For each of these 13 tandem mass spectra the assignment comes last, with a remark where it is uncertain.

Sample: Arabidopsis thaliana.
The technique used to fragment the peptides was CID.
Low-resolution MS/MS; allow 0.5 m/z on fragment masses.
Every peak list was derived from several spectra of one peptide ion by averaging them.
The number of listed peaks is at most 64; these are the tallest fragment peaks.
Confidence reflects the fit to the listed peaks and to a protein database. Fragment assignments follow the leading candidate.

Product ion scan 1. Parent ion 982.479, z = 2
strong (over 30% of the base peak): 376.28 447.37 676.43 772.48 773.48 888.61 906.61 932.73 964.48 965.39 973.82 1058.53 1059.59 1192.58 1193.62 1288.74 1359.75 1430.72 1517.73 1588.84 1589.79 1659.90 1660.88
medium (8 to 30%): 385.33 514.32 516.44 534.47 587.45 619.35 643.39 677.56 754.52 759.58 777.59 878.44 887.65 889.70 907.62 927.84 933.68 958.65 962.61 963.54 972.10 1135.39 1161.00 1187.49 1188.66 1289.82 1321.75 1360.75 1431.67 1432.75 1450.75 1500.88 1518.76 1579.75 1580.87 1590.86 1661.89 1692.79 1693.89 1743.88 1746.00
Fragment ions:
ion	m/z
y(3) +LPR	385.33
y(4) +E	514.32
y(5) +E	643.39
y(6) +E	772.48
y(7) +D	887.65
y(9) +GN	1058.53
y(10) +E	1187.49
y(11) +T	1288.74
y(12) +A	1359.75
y(13) +A	1430.72
y(14) +S	1517.73
y(15) +A	1588.84
b(1) +(itraq8)-A	376.28
b(2) +A	447.37
b(3) +S	534.47
b(5) +AA	676.43
b(6) +T	777.59
b(7) +E	906.61
b(8) +G	963.54
b(10) +ND	1192.58
b(11) +E	1321.75
b(12) +E	1450.75
b(13) +E	1579.75
b(14) +L	1692.79
y(6)-18	754.52
b(3)-18	516.44
b(4)-18	587.45
b(7)-18	888.61
b(6)-18 or y(14)^2+	759.58
prec-18^2+	973.82
b(5) isotope	677.56
y(6) isotope	773.48
b(7)-18 isotope	889.70
b(7) isotope	907.62
y(9) isotope	1059.59
y(10) isotope	1188.66
b(10) isotope	1193.62
y(11) isotope	1289.82
y(12) isotope	1360.75
y(13) isotope	1431.67
y(14) isotope	1518.76
b(13) isotope	1580.87
y(15) isotope	1589.79
b(14) isotope	1693.89
Call: (itraq8)-AASAATEGNDEEELPR
Reliability: 0.99
Mods: an iTRAQ 8-plex tag on the N-terminus | Protein: Carbon catabolite repressor protein 4 homolog 1 (CCR4-1, Q8W0Z9) | Position in protein: 112-127

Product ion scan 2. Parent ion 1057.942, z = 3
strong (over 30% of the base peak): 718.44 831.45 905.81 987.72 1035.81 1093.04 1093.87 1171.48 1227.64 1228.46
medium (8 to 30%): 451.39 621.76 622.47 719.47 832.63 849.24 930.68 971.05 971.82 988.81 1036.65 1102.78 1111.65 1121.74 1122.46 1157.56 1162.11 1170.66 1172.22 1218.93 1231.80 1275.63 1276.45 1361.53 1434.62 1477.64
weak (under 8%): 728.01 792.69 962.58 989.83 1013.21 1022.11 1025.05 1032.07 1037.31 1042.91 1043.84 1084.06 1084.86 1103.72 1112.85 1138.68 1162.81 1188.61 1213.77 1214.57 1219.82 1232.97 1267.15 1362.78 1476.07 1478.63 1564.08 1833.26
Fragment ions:
ion	m/z
y(1) +K(itraq8)	451.39
y(3) +GI	621.76
y(4) +P	718.44
y(5) +I	831.45
y(6) +V	930.68
y(7) +G	987.72
y(8) +N(deam)	1102.78
y(9) +E	1231.80
y(10) +M	1362.78
y(11) +L	1476.07
y(18)^2+	1275.63
b(3) +(itraq8)-TTD	622.47
b(5) +GK(itraq8)	1111.65
b(8)^2+ +PFV	728.01
b(9)^2+ +E	792.69
b(10)^2+ +L	849.24
b(11)^2+ +L	905.81
b(12)^2+ +M	971.05
b(13)^2+ +E	1035.81
b(14)^2+ +N(deam)	1093.04
b(15)^2+ +G	1121.74
b(16)^2+ +V	1171.48
b(17)^2+ +I	1227.64
b(18)^2+ +P	1276.45
b(20)^2+ +GI	1361.53
y(9)-18	1213.77
y(16)-18^2+	1022.11
b(16)-18^2+	1162.11
b(17)-18^2+	1218.93
y(4) isotope	719.47
y(5) isotope	832.63
y(7) isotope	988.81
y(8) isotope	1103.72
b(5) isotope	1112.85
y(9)-18 isotope	1214.57
y(9) isotope	1232.97
Call: (itraq8)-TTDGK(itraq8)PFVELLMEN(deam)GVIPGIK(itraq8)
Reliability: 0.99
Mods: an iTRAQ 8-plex tag on the N-terminus, an iTRAQ 8-plex tag on K5, deamidation on N14 and an iTRAQ 8-plex tag on K21 | Protein: Fructose-bisphosphate aldolase 5, cytosolic (FBA5, O65581) | Position in protein: 83-103

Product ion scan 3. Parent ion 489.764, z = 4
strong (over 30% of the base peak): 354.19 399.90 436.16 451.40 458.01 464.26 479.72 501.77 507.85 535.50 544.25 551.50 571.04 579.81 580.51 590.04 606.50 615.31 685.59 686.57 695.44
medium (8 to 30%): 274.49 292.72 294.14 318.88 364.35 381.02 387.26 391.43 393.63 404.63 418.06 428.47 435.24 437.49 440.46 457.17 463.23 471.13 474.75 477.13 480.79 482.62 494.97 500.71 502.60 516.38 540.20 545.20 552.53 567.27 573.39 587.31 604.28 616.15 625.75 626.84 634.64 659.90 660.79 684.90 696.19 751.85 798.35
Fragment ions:
ion	m/z
y(1) +K(itraq8)	451.40
y(6)^2+	479.72
y(7)^2+ +E	544.25
y(8)^2+ +A	579.81
y(9)^2+ +A	615.31
y(10)^2+ +C(cam)	695.44
y(10)^3+	464.26
y(11)^3+ +M	507.85
b(1) +(itraq8)-M	436.16
b(2) +M	567.27
b(4) +C(cam)A	798.35
Call: (itraq8)-MMC(cam)AAEVHLGTK(itraq8)
Reliability: 0.99
Mods: an iTRAQ 8-plex tag on the N-terminus, carbamidomethylation on C3 and an iTRAQ 8-plex tag on K12 | Protein: Small ribosomal subunit protein uS2z (RPSaA, Q08682) | Position in protein: 21-32

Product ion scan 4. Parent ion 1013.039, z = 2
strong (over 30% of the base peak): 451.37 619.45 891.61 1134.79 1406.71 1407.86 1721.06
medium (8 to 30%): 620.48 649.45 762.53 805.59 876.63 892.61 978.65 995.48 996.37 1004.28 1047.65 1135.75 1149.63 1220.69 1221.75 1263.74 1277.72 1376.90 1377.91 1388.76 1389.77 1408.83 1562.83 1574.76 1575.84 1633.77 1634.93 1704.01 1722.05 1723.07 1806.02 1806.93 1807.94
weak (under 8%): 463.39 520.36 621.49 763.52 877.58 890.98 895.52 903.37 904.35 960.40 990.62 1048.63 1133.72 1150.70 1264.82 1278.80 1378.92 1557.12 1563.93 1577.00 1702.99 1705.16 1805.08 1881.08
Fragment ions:
ion	m/z
y(1) +K(itraq8)	451.37
y(3) +PA	619.45
y(5) +GE	805.59
y(6) +A	876.63
y(7) +N	990.62
y(8) +G	1047.65
y(9) +S	1134.79
y(10) +E	1263.74
y(11) +L	1376.90
y(13) +GE	1562.83
b(2) +(itraq8)-SA	463.39
b(3) +G	520.36
b(4) +E	649.45
b(5) +L	762.53
b(6) +E	891.61
b(7) +S	978.65
b(9) +GN	1149.63
b(10) +A	1220.69
b(11) +G	1277.72
b(12) +E	1406.71
b(14) +PA	1574.76
b(12)-18	1388.76
b(12)-17	1389.77
prec-18^2+	1004.28
y(3) isotope	620.48
b(5) isotope	763.52
y(6) isotope	877.58
b(6) isotope	892.61
y(8) isotope	1048.63
y(9) isotope	1135.75
b(9) isotope	1150.70
b(10) isotope	1221.75
y(10) isotope	1264.82
b(11) isotope	1278.80
y(11) isotope	1377.91
b(12) isotope	1407.86
y(13) isotope	1563.93
b(14) isotope	1575.84
Call: (itraq8)-SAGELESGNAGEPAK(itraq8)
Reliability: 0.99
Mods: an iTRAQ 8-plex tag on the N-terminus and an iTRAQ 8-plex tag on K15 | Protein: Ribulose bisphosphate carboxylase/oxygenase activase, chloroplastic (RCA, P10896) | Position in protein: 190-204

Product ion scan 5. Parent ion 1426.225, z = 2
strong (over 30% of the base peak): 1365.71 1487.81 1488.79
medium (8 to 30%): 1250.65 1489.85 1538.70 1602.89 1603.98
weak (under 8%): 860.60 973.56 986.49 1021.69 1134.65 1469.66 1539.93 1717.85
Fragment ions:
ion	m/z
y(8)	860.60
y(9) +L	973.56
y(14)	1487.81
y(15) +D	1602.89
y(16) +D	1717.85
b(6)	1021.69
b(7) +L	1134.65
y(14)-18	1469.66
y(14) isotope	1488.79
y(15) isotope	1603.98
Call: (itraq8)-C(cam)QAPFLLDDPNVGM(ox)LFPADAIAR
Reliability: 0.45
Alternatives: (itraq8)-C(cam)QAPFLLDDPNVGM(ox)IFPADAIAR (0.45)
The I/L forms fit the peaks equally well.

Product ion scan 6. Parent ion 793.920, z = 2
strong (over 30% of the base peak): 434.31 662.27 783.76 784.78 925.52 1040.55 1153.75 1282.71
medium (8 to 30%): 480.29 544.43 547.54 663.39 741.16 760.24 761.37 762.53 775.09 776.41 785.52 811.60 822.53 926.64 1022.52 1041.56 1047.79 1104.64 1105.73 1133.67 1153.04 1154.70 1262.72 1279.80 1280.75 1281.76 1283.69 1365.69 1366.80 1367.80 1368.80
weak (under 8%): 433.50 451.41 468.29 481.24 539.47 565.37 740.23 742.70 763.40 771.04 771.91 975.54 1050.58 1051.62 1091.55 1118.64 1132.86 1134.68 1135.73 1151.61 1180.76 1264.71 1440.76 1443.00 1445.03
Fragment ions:
ion	m/z
y(7)	811.60
y(8) +N	925.52
y(9) +N(deam)	1040.55
y(10) +L	1153.75
b(1) +(itraq8)-E	434.31
b(3) +LN(deam)	662.27
b(4) +N	776.41
b(7) +TTL	1091.55
y(9)-18	1022.52
y(10)-18	1135.73
b(3) isotope	663.39
y(8) isotope	926.64
y(9) isotope	1041.56
y(10) isotope	1154.70
Call: (itraq8)-ELN(deam)NTTLYASR
Reliability: 0.98
Mods: an iTRAQ 8-plex tag on the N-terminus and deamidation on N3 | Protein: Lipoxygenase 2, chloroplastic (LOX2, P38418) | Position in protein: 479-489

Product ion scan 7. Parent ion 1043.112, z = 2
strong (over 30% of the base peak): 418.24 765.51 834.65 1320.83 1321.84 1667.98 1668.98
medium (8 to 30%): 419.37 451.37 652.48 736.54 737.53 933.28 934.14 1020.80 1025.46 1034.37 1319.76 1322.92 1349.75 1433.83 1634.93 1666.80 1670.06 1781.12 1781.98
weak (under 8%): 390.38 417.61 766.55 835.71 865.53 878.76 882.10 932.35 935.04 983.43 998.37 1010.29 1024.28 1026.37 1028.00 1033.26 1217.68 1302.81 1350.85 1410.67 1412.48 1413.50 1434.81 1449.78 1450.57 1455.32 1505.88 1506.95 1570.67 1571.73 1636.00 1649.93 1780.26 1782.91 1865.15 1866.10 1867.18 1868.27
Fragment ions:
ion	m/z
y(1) +K(itraq8)	451.37
y(4) +GVE	736.54
y(5) +E	865.53
y(10)	1320.83
y(11) +L	1433.83
y(13) +PH	1667.98
y(13)^2+	834.65
b(1) +(itraq8)-L	418.24
b(3) +PH	652.48
b(4) +L	765.51
b(7) +PGT	1020.80
b(10) +SIE	1349.75
b(12) +GV	1505.88
b(13) +E	1634.93
y(10)-18	1302.81
y(13)-18	1649.93
a(1)	390.38
prec-18^2+	1034.37
b(1) isotope	419.37
b(4) isotope	766.55
y(10) isotope	1321.84
b(10) isotope	1350.85
y(11) isotope	1434.81
b(12) isotope	1506.95
b(13) isotope	1636.00
y(13) isotope	1668.98
Call: (itraq8)-LPHLPGTSIEGVEK(itraq8)
Reliability: 0.99
Mods: an iTRAQ 8-plex tag on the N-terminus and an iTRAQ 8-plex tag on K14 | Protein: Transketolase-1, chloroplastic (TKL-1, Q8RWV0) | Position in protein: 601-614

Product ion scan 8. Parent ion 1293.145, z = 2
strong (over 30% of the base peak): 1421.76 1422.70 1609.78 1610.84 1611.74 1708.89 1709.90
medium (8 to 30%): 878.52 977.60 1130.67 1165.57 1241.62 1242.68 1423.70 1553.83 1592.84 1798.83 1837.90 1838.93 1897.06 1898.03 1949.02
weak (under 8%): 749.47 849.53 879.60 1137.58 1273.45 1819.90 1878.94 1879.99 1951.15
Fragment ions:
ion	m/z
y(10)	1130.67
y(12) +YQ	1421.76
y(14) +GM	1609.78
y(15) +V	1708.89
y(16) +E	1837.90
b(14)	1897.06
y(11)-17	1241.62
y(14)-17	1592.84
y(16)-18	1819.90
y(17)-17	1949.02
b(14)-18	1878.94
a(5)	849.53
y(11)-17 isotope	1242.68
y(12) isotope	1422.70
y(14) isotope	1610.84
y(15) isotope	1709.90
y(16) isotope	1838.93
b(14) isotope	1898.03
Call: (itraq8)-VSEQEVGMYQNEVVESQGIR
Reliability: 0.90
Mods: an iTRAQ 8-plex tag on the N-terminus

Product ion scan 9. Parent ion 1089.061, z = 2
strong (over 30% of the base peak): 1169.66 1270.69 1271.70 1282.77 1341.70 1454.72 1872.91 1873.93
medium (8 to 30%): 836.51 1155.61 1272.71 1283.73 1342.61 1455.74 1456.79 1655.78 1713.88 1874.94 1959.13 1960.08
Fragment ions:
ion	m/z
y(5)	836.51
y(8) +FDA	1169.66
y(9) +I	1282.77
b(6)	1155.61
b(7) +D	1270.69
b(8) +A	1341.70
b(9) +I	1454.72
b(11) +SN	1655.78
b(7) isotope	1271.70
y(9) isotope	1283.73
b(8) isotope	1342.61
b(9) isotope	1455.74
Call: (itraq8)-C(cam)WEDIFDAISNAK(itraq8)
Reliability: 0.99
Mods: an iTRAQ 8-plex tag on the N-terminus, carbamidomethylation on C1 and an iTRAQ 8-plex tag on K13 | Protein: Phospholipase D alpha 1 (PLDALPHA1, Q38882) | Position in protein: 211-223

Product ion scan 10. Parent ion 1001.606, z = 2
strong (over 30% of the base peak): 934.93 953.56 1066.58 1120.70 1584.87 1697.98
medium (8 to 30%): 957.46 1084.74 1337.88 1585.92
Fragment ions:
ion	m/z
y(8)	1120.70
y(12)	1584.87
b(6)	953.56
b(7) +I	1066.58
b(10) +LGT	1337.88
y(12) isotope	1585.92
Call: (itraq8)-ISYVDAILGTTLK(itraq8)
Reliability: 0.90
Mods: an iTRAQ 8-plex tag on the N-terminus and an iTRAQ 8-plex tag on K13

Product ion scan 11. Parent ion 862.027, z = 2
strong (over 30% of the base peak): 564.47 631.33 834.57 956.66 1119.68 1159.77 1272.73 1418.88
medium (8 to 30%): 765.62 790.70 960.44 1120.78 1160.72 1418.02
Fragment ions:
ion	m/z
y(2) +IK(itraq8)	564.47
y(4) +IL	790.70
y(7) +DDV	1119.68
b(5)	834.57
b(8) +VIL	1159.77
b(9) +I	1272.73
y(7) isotope	1120.78
b(8) isotope	1160.72
Call: (itraq8)-IADDDVILIK(itraq8)
Reliability: 0.99
Mods: an iTRAQ 8-plex tag on the N-terminus and an iTRAQ 8-plex tag on K10 | Protein: T-complex protein 1 subunit alpha (CCT1, P28769) | Position in protein: 359-368

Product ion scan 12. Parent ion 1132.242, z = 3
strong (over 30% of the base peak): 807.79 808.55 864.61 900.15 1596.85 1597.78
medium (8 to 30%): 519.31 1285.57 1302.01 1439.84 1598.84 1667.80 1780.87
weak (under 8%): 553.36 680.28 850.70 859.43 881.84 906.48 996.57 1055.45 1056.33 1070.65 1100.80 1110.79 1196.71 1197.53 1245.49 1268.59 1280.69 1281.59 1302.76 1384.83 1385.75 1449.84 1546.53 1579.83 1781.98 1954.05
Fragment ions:
ion	m/z
y(5)	680.28
y(7) +LL	906.48
y(10) +TDY	1285.57
y(11) +V	1384.83
y(13) +PD	1596.85
y(14) +A	1667.80
y(15) +L	1780.87
b(2) +(itraq8)-VD	519.31
b(6)	859.43
b(7) +H	996.57
b(9) +SI	1196.71
b(13)^2+	807.79
b(14)^2+ +L	864.61
b(15)^2+ +A	900.15
b(22)^2+	1302.01
y(13)-17	1579.83
y(15)-18^2+	881.84
b(9) isotope	1197.53
y(11) isotope	1385.75
y(13) isotope	1597.78
y(15) isotope	1781.98
Call: (itraq8)-VDAGPDHSIFVGDLAPDVTDYLLQETFR
Reliability: 0.90
Mods: an iTRAQ 8-plex tag on the N-terminus | Protein: Polyadenylate-binding protein RBP47B' (RBP47B', Q8VXZ9) | Position in protein: 110-137

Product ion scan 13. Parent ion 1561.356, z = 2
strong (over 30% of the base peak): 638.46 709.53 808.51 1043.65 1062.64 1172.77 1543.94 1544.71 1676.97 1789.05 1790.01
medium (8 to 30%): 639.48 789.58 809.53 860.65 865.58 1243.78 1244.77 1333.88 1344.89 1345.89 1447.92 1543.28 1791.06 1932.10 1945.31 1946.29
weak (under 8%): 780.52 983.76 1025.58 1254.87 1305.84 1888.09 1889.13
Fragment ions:
ion	m/z
y(11)	1043.65
y(12) +E	1172.77
y(13) +A	1243.78
y(14) +T	1344.89
y(18)	1789.05
y(19) +V	1888.09
y(20) +G	1945.31
b(3) +(itraq8)-YGI	638.46
b(4) +A	709.53
b(5) +V	808.51
b(6) +G	865.58
b(11)	1333.88
b(14) +LTE	1676.97
y(11)-18	1025.58
b(8)-18	1062.64
b(17)-18	1932.10
a(5)	780.52
a(11)	1305.84
b(3) isotope	639.48
b(5) isotope	809.53
y(13) isotope	1244.77
y(14) isotope	1345.89
y(18) isotope	1790.01
y(19) isotope	1889.13
y(20) isotope	1946.29
Call: (itraq8)-YGIAVGNTPGVLTETTAELAASLSLAAAR
Reliability: 0.90
Mods: an iTRAQ 8-plex tag on the N-terminus | Protein: Glycerate dehydrogenase HPR, peroxisomal (HPR, Q9C9W5) | Position in protein: 108-136